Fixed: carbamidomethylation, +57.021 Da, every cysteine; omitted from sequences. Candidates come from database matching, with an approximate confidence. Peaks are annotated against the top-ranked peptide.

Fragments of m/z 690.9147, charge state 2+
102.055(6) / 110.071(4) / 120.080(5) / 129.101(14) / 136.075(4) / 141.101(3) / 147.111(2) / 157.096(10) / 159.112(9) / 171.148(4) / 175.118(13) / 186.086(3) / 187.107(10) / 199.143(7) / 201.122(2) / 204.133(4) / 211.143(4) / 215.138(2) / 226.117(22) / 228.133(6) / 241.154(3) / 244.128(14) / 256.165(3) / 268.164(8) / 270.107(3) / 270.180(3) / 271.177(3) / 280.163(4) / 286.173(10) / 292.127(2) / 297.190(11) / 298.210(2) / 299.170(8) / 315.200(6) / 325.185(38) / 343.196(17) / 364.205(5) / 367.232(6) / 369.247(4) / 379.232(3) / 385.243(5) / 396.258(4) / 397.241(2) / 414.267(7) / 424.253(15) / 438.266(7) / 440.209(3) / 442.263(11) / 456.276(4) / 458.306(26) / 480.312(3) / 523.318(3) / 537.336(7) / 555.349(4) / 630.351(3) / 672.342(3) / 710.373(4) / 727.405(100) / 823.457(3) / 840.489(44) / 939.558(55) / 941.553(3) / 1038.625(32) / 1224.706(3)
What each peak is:
727.405	y_7
939.558	y_9
840.489	y_8
325.185	b_4-H2O
1038.625	y_10
458.306	y_4
226.117	b_3-H2O
343.196	b_4
424.253	b_5-H2O
244.128	b_3
129.101	a_2
175.118	y_1
442.263	b_5
286.173	int. VSV
157.096	b_2
187.107	int. VS
159.112	int. VS-CO
268.164	int. LPG
199.143	int. VV
414.267	a_5
315.200	a_4
367.232	int. VLPG
364.205	y_7++
385.243	int. VSVV
710.373	y_7-NH3
211.143	int. LP
171.148	int. VV-CO
630.351	y_6
270.107	int. PGD
440.209	int. PGDVA
523.318	b_6-H2O
271.177	y_2-NH3
823.457	y_8-NH3
298.210	int. VVV
Putative IDs:
* GVSVVVLPGDVALR (prob. 99%)
Calculated monoisotopic mass: 1379.8136 Da
Precursor mass error: +0.9 ppm
Bond coverage: 9 of 13
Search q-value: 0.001
Residues whose order the peaks leave open: G1-V2, G9-D10, V11-L13

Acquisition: The proteins were cleaved with trypsin. Data acquired on Q Exactive HF-X.